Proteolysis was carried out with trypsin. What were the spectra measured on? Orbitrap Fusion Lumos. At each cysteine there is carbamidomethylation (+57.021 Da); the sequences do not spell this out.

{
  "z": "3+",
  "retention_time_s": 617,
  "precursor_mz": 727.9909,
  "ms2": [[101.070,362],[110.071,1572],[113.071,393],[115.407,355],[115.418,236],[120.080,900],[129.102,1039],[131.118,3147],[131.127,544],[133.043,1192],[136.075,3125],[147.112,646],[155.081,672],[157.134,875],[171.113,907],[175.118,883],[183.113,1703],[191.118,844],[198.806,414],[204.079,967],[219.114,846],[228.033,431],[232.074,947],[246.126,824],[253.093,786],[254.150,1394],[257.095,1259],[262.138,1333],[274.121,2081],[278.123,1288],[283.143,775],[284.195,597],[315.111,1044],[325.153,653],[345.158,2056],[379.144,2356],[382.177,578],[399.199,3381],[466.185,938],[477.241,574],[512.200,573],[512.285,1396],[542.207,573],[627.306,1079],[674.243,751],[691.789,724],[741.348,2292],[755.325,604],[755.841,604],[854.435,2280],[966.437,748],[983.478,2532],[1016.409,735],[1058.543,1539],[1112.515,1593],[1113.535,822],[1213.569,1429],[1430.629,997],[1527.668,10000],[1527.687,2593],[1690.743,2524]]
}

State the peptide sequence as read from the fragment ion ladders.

Precursor neutral mass is 2180.951 Da (m/z 727.9909, charge state 3+).

y-ion series, C-terminus onward, starting at 19.018 (water plus a proton):
y1 147.112: +128.094 = K
y2 262.138: +115.026 = D
y3 399.199: +137.061 = H
y4 512.285: +113.086 = L/I
y5 627.306: +115.021 = D
y6 741.348: +114.042 = N
y7 854.435: +113.087 = L/I
y8 983.478: +129.043 = E
y9 1112.515: +129.037 = E
y10 1213.569: +101.054 = T
y12 1430.629: +217.060 = possibly C(+57.02) + G (order not shown)
y13 1527.668: +97.039 = P
y14 1690.743: +163.075 = Y
Final y -> MH+: 491.22 = an unread stretch

For the b series, read from the N-terminus and start from a proton (1.007):
b2 274.121: +273.114 = possibly C(+57.02) + L/I, or S + W (order not shown)
b3 345.158: +71.037 = A

b 345.158 plus y 1690.743 differs from the neutral mass plus two protons by 147.06 = F

Putting the steps together: <273.114>AFYP<217.060>TEELNDLHDK. This is not a full sequence. Each L may be isoleucine.

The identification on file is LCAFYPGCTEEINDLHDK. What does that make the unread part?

LC[Carbamidomethyl] weighs 273.115, for the gap of 273.114.
GC[Carbamidomethyl] weighs 217.052, for the gap of 217.060.
Calculated mass 2180.951 Da; observed 2180.951 Da.

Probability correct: 99%
Fragment annotation: 1527.668 y(13), 399.199 y(3), 136.075 imm. Y, 983.478 y(8), 1690.743 y(14), 379.144 internal CAF, 741.348 y(6), 854.435 y(7), 274.121 b(2), 345.158 b(3), 1112.515 y(9), 110.071 imm. H, 1213.569 y(10), 512.285 y(4), 262.138 y(2), 133.043 imm. C(cam), 627.306 y(5), 315.111 internal PGC, 129.102 y(1)-H2O, 1430.629 y(12), 204.079 internal CA-CO, 232.074 internal CA, 120.080 imm. F, 219.114 internal AF, 191.118 internal AF-CO, 246.126 a(2), 253.093 internal HD, 674.243 internal PGCTEE, 966.437 y(8)-NH3, 155.081 internal PG, 147.112 y(1), 755.325 y(13)-H2O 2+, 382.177 y(3)-NH3, 542.207 internal CAFY